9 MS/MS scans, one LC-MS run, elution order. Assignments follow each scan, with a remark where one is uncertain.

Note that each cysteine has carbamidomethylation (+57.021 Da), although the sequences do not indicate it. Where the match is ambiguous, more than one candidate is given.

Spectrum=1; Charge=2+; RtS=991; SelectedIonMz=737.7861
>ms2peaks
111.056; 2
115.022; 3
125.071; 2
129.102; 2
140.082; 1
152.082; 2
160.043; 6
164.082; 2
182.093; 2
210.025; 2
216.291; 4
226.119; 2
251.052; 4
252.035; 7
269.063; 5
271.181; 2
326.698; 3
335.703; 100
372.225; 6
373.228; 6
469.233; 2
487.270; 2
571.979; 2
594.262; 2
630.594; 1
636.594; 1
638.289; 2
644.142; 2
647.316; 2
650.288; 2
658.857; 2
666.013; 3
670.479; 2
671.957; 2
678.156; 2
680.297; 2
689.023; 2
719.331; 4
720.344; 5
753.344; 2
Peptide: no reliable match

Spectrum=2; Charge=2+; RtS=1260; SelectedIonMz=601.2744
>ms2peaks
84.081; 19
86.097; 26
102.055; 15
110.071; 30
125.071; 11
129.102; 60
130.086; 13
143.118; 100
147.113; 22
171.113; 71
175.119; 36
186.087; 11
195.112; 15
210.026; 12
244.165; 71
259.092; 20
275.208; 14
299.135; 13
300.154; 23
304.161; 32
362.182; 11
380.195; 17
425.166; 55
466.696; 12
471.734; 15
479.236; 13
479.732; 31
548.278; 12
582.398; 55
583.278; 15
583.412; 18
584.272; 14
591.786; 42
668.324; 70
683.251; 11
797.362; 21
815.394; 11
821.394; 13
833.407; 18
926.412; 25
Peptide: none found

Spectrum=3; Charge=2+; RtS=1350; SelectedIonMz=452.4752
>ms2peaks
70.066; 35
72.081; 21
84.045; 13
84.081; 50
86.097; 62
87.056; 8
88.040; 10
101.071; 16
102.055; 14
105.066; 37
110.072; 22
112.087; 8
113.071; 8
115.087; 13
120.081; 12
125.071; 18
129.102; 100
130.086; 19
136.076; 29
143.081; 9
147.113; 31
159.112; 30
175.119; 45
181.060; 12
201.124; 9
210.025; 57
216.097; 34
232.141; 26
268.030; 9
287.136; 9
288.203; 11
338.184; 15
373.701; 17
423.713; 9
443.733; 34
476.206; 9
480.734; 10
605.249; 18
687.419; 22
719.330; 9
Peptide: no peptide assigned

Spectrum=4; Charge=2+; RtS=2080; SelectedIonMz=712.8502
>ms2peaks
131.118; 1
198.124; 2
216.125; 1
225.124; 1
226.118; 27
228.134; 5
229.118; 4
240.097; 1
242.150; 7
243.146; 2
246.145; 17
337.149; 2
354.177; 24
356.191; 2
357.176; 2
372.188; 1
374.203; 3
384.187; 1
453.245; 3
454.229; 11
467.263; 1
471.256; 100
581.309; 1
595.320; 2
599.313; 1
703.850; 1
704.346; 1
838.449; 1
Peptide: none found

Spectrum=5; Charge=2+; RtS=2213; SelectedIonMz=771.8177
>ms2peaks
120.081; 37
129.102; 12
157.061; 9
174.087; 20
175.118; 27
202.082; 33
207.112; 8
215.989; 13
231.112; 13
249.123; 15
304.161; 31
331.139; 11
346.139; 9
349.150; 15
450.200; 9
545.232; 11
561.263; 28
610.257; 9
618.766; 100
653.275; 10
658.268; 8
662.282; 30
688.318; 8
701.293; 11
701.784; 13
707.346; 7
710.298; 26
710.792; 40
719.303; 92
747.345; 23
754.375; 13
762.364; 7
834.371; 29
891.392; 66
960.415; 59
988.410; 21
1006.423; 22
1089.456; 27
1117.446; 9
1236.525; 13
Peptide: no peptide assigned

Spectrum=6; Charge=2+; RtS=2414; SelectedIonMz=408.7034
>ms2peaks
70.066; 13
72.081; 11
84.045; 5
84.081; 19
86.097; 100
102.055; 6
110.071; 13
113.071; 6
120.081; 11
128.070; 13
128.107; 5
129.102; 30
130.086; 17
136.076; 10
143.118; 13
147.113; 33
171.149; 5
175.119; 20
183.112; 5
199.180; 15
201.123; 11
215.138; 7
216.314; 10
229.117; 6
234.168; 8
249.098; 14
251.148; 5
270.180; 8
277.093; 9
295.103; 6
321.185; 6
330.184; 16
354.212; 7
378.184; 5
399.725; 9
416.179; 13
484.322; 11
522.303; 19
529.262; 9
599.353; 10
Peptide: no confident match

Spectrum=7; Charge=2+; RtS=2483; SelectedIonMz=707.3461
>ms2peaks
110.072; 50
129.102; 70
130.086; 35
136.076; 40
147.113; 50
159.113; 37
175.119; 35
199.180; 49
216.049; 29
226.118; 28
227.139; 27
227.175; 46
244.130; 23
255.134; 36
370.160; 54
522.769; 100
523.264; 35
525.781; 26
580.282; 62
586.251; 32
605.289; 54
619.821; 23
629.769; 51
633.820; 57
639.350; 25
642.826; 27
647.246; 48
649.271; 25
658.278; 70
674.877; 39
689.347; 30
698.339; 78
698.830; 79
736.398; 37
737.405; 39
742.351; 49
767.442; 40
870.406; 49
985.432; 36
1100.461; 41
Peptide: no peptide assigned

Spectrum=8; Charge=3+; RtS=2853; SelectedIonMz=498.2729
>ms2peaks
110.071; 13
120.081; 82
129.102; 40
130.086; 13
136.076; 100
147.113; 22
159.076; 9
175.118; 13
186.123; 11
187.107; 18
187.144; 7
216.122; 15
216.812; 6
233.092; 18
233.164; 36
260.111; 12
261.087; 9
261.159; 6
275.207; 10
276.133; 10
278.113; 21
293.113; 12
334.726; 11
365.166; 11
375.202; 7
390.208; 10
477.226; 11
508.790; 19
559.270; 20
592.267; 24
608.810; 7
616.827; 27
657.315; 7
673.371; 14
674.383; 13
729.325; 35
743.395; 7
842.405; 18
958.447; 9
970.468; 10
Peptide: unassigned
Several fragments fit a peptide of similar m/z: YNVFQIHSDSQR [z=3] - 175.118 (y1), 278.113 (b2), 390.208 (y3), 592.267 (y5), 729.325 (y6), 842.405 (y7), 970.468 (y8)

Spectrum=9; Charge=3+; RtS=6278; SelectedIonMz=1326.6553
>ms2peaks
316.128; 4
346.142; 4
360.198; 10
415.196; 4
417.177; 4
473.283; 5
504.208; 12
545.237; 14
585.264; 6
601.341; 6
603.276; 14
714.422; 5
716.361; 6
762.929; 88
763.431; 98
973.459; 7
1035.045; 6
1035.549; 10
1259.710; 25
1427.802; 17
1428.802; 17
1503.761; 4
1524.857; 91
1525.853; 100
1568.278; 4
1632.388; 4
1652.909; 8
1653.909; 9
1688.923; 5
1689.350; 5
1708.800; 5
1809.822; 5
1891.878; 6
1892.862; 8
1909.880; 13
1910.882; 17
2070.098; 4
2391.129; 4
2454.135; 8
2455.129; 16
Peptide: STWEVIQESEDFKQTTPM[+15.9949]TAQPPAPTFSLLQIGQR, probability 90%
Monoisotopic mass: 3976.9517 Da
Peak labels: 316.128 (internal WE), 346.142 (internal TPM[+15.9949]), 360.198 (y3), 415.196 (internal WEV), 417.177 (internal TWE), 473.283 (y4), 504.208 (b4), 545.237 (internal PM[+15.9949]TAQ), 585.264 (b5-18), 601.341 (y5), 603.276 (b5), 714.422 (y6), 716.361 (b6), 762.929 (y14(2+)), 763.431 (y14(2+) iso1), 973.459 (b8), 1035.045 (y19(2+)), 1035.549 (y19(2+) iso1), 1259.710 (y11), 1427.802 (y13), 1428.802 (y13 iso1), 1524.857 (y14), 1525.853 (y14 iso1), 1652.909 (y15), 1653.909 (y15 iso1), 1891.878 (b16-18), 1892.862 (b16-17), 1909.880 (b16), 1910.882 (b16 iso1)

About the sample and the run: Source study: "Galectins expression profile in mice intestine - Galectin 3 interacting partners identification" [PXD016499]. Source species: Mus musculus. Sample details: strain: C57BL/6; material: jejunum enterocytes. Proteins were digested with trypsin. Fragment ions were generated by HCD.